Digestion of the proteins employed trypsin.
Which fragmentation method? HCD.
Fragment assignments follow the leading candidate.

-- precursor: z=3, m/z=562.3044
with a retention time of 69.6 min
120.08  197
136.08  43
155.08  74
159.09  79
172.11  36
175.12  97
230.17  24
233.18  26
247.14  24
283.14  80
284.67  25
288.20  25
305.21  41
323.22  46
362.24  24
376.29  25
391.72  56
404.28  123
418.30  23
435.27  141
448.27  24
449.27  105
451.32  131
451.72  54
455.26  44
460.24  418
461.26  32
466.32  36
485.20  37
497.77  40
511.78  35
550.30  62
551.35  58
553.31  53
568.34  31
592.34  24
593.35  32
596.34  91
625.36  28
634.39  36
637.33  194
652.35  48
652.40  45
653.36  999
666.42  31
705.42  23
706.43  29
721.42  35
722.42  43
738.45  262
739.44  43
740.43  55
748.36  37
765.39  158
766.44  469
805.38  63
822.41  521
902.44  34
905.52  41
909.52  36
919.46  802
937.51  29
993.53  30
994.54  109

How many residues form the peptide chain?
A total of 13 residues.

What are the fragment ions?
120.08 imm F; 155.08 internal-PG; 175.12 y1; 283.14 internal-PGQ; 288.20 y2; 305.21 intact tag; 362.24 b1; 435.27 y3; 449.27 b2; 451.72 y8-NH3(2+); 460.24 y8(2+); 485.20 internal-PGQSD; 550.30 y4; 568.34 a3; 596.34 b3; 625.36 a4; 637.33 y5; 653.36 b4; 738.45 a5; 748.36 y6-NH3; 765.39 y6; 766.44 b5; 805.38 y7-NH3; 822.41 y7; 902.44 y8-NH3; 919.46 y8

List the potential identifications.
{"(+304.21)-GSFGLPGQSDFLR": "confident, 99%"}

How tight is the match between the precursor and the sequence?
Calc. m/z 562.3041, error +0.5 ppm.

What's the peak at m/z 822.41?
The identity of the m/z 822.41 peak is y7: the last 7 residues (GQSDFLR), charge 1+.

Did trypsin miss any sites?
Zero missed sites.

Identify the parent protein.
Membrane-associated phosphatidylinositol transfer protein 2 (Pitpnm2, Q6ZPQ6), residues 1262 to 1274.